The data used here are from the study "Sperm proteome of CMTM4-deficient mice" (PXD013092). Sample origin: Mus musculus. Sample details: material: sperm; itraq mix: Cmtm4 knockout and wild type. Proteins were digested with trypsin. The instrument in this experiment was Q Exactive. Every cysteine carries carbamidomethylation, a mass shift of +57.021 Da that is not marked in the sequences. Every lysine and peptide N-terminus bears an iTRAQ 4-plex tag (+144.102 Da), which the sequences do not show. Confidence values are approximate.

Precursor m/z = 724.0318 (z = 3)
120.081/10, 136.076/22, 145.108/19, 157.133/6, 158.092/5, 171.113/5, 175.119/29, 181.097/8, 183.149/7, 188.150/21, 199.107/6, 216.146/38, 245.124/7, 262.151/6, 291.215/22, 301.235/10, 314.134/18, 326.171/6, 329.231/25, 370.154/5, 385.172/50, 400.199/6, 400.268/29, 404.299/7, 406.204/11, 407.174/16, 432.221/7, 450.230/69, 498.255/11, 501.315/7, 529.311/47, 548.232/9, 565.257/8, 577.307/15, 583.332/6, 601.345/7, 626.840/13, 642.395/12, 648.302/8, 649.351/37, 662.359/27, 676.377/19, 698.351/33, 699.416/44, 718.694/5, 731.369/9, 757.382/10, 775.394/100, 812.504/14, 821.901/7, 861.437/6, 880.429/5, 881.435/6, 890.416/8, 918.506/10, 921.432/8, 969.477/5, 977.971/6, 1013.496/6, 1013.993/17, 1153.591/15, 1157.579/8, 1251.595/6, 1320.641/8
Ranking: unassigned